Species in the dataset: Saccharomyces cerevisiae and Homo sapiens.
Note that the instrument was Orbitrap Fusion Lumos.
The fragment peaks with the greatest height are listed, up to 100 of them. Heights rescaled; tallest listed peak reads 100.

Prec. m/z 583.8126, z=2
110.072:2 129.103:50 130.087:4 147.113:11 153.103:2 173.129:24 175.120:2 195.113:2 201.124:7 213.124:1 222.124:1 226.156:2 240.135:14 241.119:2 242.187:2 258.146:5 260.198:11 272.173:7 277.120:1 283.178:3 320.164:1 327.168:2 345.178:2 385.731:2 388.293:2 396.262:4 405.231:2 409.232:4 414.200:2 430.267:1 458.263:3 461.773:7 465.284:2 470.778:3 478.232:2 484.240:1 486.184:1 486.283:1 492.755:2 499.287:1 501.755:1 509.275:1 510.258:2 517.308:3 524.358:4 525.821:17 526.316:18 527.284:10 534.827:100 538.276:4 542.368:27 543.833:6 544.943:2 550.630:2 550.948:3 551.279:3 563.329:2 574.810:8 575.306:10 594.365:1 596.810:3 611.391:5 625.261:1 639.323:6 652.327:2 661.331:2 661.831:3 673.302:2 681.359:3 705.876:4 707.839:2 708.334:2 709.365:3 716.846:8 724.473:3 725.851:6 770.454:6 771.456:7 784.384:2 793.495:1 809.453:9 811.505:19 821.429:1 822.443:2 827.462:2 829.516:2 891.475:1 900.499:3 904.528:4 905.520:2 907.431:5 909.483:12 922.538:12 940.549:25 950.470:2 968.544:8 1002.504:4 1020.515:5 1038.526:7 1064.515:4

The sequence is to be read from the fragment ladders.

Converting the precursor at m/z 583.8126 (2+) to neutral mass gives 1165.611 Da.

y series, read from the C-terminus, starting from water plus a proton (19.018):
y1 147.113: +128.095 = K
y2 260.198: +113.085 = L/I
y3 388.293: +128.095 = K
y5 542.368: +154.075 = a gap (could be G + P, in either order)
y6 709.365: +166.997 = S(+79.97)
y7 822.443: +113.078 = L/I
y8 909.483: +87.040 = S
y9 1038.526: +129.043 = E
Last y -> MH+ (whole peptide): 128.09 = K

b ladder from the N-terminus, baseline proton = 1.007:
b2 258.146: +257.139 = a gap (could be E + K, or R + T, in either order)
b3 345.178: +87.032 = S
b4 458.263: +113.085 = L/I
b5 625.261: +166.998 = S(+79.97)
b? 907.431: +282.170 = a stretch of undetermined residues
b? 1020.515: +113.084 = L/I
Last b -> MH+ - H2O (whole peptide): 128.09 = K

What the steps support is KESLS[+79.9663][154.075]KLK; they leave the rest open. Leu and Ile weigh the same, so both are written L.

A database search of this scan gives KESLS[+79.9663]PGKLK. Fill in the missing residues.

The gap of 154.075 is PG, calculated 154.074.
Total: 1165.611 Da calculated, 1165.611 Da from the precursor.

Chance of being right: 99%
Peak assignments:
534.827  prec-H3PO4^2
129.103  y_1-H2O
542.368  y_5
940.549  y_9-H3PO4
173.129  internal SL-CO
811.505  y_8-H3PO4
240.135  b_2-H2O
909.483  y_8
922.538  b_9-H3PO4
260.198  y_2
147.113  y_1
527.284  b_5-H3PO4
575.306  prec-NH3^2
809.453  b_8-H3PO4
574.810  prec-H2O^2
1038.526  y_9
201.124  internal SL
461.773  b_9-H3PO4^2
1020.515  b_9
907.431  b_8
258.146  b_2
611.391  y_6-H3PO4
1002.504  b_9-H2O
396.262  internal PGKL
130.087  y_1-NH3
283.178  internal PGK
681.359  b_7-H3PO4
470.778  y_9-H3PO4^2
458.263  b_4
709.365  y_6
724.473  y_7-H3PO4
241.119  b_2-NH3
242.187  y_2-H2O
405.231  b_8-H3PO4^2
822.443  y_7
327.168  b_3-H2O
388.293  y_3
345.178  b_3
625.261  b_5
430.267  a_4
891.475  y_8-H2O
501.755  b_9-H2O^2